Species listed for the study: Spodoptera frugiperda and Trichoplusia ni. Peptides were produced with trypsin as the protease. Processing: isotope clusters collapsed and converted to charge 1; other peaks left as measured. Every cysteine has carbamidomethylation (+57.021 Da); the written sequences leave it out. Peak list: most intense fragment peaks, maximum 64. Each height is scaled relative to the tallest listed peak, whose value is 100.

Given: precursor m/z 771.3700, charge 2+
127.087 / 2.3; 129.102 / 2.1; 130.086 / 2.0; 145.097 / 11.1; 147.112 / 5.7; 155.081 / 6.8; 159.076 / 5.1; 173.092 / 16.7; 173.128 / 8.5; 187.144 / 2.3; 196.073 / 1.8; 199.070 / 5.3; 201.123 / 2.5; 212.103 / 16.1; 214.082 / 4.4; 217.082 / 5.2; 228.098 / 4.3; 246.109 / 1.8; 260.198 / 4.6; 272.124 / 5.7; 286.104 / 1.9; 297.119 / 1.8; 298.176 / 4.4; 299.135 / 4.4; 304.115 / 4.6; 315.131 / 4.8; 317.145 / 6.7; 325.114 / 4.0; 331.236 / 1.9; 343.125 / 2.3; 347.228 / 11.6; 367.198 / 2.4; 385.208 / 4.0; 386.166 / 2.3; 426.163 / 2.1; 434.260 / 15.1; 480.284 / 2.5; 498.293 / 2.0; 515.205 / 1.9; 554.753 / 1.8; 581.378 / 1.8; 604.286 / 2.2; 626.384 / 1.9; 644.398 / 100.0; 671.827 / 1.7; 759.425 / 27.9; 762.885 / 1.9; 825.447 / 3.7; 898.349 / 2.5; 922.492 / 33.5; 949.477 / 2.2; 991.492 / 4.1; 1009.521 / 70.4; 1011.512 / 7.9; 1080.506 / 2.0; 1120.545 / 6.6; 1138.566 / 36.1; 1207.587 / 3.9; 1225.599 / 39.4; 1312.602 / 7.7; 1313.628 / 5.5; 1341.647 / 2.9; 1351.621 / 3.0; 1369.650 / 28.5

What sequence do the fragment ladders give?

Precursor record: m/z 771.3700 | charge 2+ | neutral mass 1540.725 Da.

Series: y; read from: C-terminus; start: water plus a proton (19.018):
y1 147.112: +128.094 = K
y2 260.198: +113.086 = L/I
y3 347.228: +87.030 = S
y4 434.260: +87.032 = S
y6 644.398: +210.138 = a mass that would fit L/I + P
y7 759.425: +115.027 = D
y8 922.492: +163.067 = Y
y9 1009.521: +87.029 = S
y10 1138.566: +129.045 = E
y11 1225.599: +87.033 = S
y13 1369.650: +144.051 = a mass that would fit G + S
Step from the last y ion to MH+: 172.08 = a mass that would fit A + T

b ladder, starting at 1.007 for a proton, read from the N-terminus:
b2 173.092: +172.085 = a mass that would fit A + T
b4 317.145: +144.053 = a mass that would fit G + S
b 898.349: +581.204 = residues not identified by this step

Putting the steps together: [gap 172.085][gap 144.053]SESYD[gap 210.138]SSLK. This is not a full sequence. I and L are not distinguished.

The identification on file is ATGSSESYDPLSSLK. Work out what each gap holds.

Gap 172.085 -> AT (172.085)
Gap 144.053 -> GS (144.053)
Gap 210.138 -> PL (210.137)
Calculated mass 1540.726 Da; observed 1540.725 Da.

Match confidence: confident
Matched peaks: [(129.102, "y1-18"), (130.086, "y1-17"), (145.097, "a2"), (147.112, "y1"), (155.081, "b2-18"), (159.076, "int(TG)"), (173.092, "b2"), (173.128, "int(LS-28)"), (199.070, "int(SE-18)"), (201.123, "int(LS)"), (212.103, "b3-18"), (217.082, "int(SE)"), (228.098, "int(TGS-18)"), (246.109, "int(TGS)"), (260.198, "y2"), (286.104, "int(SSE-18)"), (298.176, "int(PLS)"), (299.135, "b4-18"), (304.115, "int(SSE)"), (317.145, "b4"), (347.228, "y3"), (385.208, "int(PLSS)"), (386.166, "b5-18"), (434.260, "y4"), (498.293, "int(PLSSL)"), (515.205, "b6-18"), (626.384, "y6-18"), (644.398, "y6"), (759.425, "y7"), (898.349, "b9"), (922.492, "y8"), (1009.521, "y9"), (1120.545, "y10-18"), (1138.566, "y10"), (1207.587, "y11-18"), (1225.599, "y11"), (1351.621, "y13-18"), (1369.650, "y13")]